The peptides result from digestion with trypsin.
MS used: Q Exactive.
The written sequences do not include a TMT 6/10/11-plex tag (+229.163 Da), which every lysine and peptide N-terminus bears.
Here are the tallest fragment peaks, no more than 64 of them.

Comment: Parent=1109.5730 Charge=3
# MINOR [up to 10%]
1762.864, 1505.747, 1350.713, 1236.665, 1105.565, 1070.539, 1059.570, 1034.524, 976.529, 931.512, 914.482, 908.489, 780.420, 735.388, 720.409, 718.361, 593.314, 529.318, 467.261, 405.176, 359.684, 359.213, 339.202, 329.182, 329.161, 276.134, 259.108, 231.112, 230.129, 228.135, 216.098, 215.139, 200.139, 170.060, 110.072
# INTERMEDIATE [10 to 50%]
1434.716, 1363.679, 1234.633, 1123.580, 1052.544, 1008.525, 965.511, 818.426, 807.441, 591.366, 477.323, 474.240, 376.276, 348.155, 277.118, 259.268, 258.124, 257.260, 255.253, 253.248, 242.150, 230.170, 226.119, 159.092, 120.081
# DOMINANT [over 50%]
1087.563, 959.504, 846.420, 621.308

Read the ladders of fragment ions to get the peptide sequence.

Precursor m/z 1109.5730, charge 3+, neutral mass 3325.697 Da.

y ions in order from the C-terminus, measured from water plus a proton (19.018):
y1 376.276: +357.258 = K(+229.16)
y2 477.323: +101.047 = T
y3 591.366: +114.043 = N
y4 720.409: +129.043 = E
y5 807.441: +87.032 = S
y6 908.489: +101.048 = T
y7 965.511: +57.022 = G
y8 1052.544: +87.033 = S
y9 1123.580: +71.036 = A
y10 1236.665: +113.085 = L/I
y11 1350.713: +114.048 = N
What is left from the last y ion to MH+: 1975.99 = a gap of unknown composition

b fragments, read from the N-terminus, starting with one proton (1.007):
b1 359.213: +358.206 = E with the terminal +229.16
b2 474.240: +115.027 = D
b3 621.308: +147.068 = F
b4 718.361: +97.053 = P
b5 846.420: +128.059 = Q
b6 959.504: +113.084 = L/I
b7 1087.563: +128.059 = Q
b8 1234.633: +147.070 = F
b9 1363.679: +129.046 = E
b10 1434.716: +71.037 = A
b11 1505.747: +71.031 = A
b13 1762.864: +257.117 = a gap that fits A + W, or E + Q (order open)

Joining the ladders at b 1762.864 and y 1350.713: 214.13 = a gap that fits L/I + T (order open)

Sequence with mass gaps: EDFPQLQFEAA<257.117><214.13>NLASGTSENTK. Each L may be isoleucine.

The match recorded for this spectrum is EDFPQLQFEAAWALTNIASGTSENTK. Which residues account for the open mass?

The gap of 257.117 is WA, calculated 257.116.
The gap of 214.13 is LT, calculated 214.132.
Calculated mass 3325.687 Da; observed 3325.697 Da.

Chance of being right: 99%
Labelled peaks:
mz,ion
120.081,F immonium
159.092,W immonium
200.139,internal NI-CO
215.139,internal LT
216.098,internal TN
226.119,internal PQ
228.135,internal NI
230.129,internal AW-CO
230.170,intact tag
242.150,internal QL
258.124,internal AW
259.108,internal FE-H2O
276.134,internal QF
277.118,internal FE
329.161,internal AAW
329.182,internal LTN
339.202,internal PQL
348.155,internal FEA
359.213,b_1
376.276,y_1
405.176,internal QFE
467.261,internal PQLQ
474.240,b_2
477.323,y_2
591.366,y_3
593.314,a_3
621.308,b_3
718.361,b_4
720.409,y_4
807.441,y_5
818.426,a_5
846.420,b_5
908.489,y_6
931.512,a_6
959.504,b_6
965.511,y_7
1034.524,y_8-H2O
1052.544,y_8
1059.570,a_7
1070.539,b_7-NH3
1087.563,b_7
1105.565,y_9-H2O
1123.580,y_9
1234.633,b_8
1236.665,y_10
1350.713,y_11
1363.679,b_9
1434.716,b_10
1505.747,b_11
1762.864,b_13